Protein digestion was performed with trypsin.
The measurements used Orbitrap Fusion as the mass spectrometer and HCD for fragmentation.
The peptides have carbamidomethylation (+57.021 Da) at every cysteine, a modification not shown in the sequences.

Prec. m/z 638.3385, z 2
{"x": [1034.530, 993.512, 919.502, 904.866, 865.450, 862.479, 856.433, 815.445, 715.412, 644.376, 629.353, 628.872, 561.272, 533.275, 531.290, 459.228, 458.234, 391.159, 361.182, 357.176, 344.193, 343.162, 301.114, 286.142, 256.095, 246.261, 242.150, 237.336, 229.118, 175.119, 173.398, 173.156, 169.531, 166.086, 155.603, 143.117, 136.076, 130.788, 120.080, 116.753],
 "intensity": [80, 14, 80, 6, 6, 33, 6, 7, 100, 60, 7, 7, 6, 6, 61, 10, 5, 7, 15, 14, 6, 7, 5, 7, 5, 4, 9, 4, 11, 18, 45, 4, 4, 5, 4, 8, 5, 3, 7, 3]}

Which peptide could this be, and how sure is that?
AGLDGFALGLADR
Estimated confidence: high

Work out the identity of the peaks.
715.412 [y7]; 919.502 [y9]; 1034.530 [y10]; 531.290 [y5]; 644.376 [y6]; 862.479 [y8]; 175.119 [y1]; 361.182 [y3]; 357.176 [b4]; 229.118 [internal LD]; 242.150 [b3]; 286.142 [internal GLD]; 343.162 [internal GLDG]; 120.080 [imm(F)]; 561.272 [b6]; 533.275 [a6]

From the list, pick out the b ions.
b3, b4 and b6.